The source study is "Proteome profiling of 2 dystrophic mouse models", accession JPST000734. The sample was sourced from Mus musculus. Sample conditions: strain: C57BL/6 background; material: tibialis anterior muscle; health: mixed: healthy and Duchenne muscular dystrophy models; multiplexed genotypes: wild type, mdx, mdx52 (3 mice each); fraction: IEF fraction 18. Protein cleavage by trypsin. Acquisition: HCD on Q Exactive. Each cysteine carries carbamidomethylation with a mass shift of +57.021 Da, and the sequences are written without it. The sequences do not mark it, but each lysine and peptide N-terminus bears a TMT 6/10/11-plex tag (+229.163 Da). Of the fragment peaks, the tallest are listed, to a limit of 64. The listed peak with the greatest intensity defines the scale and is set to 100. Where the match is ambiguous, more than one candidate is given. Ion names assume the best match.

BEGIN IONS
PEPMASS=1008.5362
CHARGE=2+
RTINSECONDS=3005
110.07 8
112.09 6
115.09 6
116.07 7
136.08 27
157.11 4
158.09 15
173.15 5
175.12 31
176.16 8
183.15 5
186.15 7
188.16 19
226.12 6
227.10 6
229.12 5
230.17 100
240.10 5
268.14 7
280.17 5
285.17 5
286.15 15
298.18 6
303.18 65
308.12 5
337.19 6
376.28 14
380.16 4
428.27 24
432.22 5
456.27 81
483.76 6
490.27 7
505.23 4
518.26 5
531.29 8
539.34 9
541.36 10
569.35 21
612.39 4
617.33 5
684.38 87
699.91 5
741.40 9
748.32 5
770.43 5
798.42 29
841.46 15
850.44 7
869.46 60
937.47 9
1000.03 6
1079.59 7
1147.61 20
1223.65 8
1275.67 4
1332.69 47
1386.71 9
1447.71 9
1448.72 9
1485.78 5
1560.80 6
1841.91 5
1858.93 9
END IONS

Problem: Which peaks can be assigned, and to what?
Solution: y1 = 175.12 | y2 = 303.18 | y3 = 432.22 | y4 = 531.29 | y7 = 850.44 | y8 = 937.47 | y10 = 1147.61 | y12 = 1275.67 | y13 = 1332.69 | y14 = 1447.71 | y15 = 1560.80 | b2 = 456.27 | b3 = 569.35 | b4 = 684.38 | b5 = 741.40 | b6 = 798.42 | b7 = 869.46 | b9 = 1079.59 | b11 = 1223.65 | b12 = 1386.71 | b13 = 1485.78 | y1-H2O = 157.11 | y1-NH3 = 158.09 | y2-H2O = 285.17 | y2-NH3 = 286.15 | a2 = 428.27 | a3 = 541.36 | a6 = 770.43 | a7 = 841.46 | internal-GAP = 226.12 | internal-LD = 229.12 | internal-PLS-H2O = 280.17 | internal-PLS = 298.18 | internal-SGY = 308.12 | internal-PLSGY = 518.26 | internal-PLSGYV = 617.33 | R-NH3 immonium = 112.09 | Y immonium = 136.08 | cleaved tag = 230.17 | y14 isotope = 1448.72

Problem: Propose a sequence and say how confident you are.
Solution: PELDGGAPLSGYVVEQR, probability 99%

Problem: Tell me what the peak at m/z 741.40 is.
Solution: That peak, m/z 741.40, is b5: the first 5 residues (PELDG), charge 1+.

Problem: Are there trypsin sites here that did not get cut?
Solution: None present.

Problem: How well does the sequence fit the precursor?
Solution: The computed m/z is 1008.5336; the error is therefore +2.6 ppm.

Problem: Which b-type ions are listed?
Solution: b2, b3, b4, b5, b6, b7, b9, b11, b12 and b13.